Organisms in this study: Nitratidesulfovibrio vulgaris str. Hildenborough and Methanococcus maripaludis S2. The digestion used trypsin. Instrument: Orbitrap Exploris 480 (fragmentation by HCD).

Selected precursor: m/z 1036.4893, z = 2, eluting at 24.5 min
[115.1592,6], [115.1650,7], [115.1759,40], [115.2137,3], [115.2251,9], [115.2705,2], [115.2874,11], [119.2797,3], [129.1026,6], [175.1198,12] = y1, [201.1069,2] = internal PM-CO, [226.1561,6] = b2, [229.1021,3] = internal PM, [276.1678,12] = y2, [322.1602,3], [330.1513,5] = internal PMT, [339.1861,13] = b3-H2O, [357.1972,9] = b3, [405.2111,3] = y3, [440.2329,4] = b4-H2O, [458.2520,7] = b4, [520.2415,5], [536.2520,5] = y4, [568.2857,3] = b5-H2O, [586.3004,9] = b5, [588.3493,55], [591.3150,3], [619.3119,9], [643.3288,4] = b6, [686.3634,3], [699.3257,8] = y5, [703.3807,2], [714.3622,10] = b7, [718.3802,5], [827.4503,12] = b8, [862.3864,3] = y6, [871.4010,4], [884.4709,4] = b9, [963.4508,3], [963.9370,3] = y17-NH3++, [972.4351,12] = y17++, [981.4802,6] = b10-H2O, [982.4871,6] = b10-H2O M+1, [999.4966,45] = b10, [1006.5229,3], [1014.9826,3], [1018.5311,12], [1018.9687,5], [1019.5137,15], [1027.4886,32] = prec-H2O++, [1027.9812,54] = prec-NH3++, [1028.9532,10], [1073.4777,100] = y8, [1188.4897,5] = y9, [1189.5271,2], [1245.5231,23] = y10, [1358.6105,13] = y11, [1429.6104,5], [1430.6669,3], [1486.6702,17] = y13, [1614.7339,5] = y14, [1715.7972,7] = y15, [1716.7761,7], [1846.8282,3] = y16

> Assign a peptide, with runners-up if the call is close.
#1 KPMTQGALGDPNYYMETR, firm, 99%

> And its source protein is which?
Pyruvate synthase subunit PorA (porA, Q6LX47, Methanococcus maripaludis), residues 205 to 222.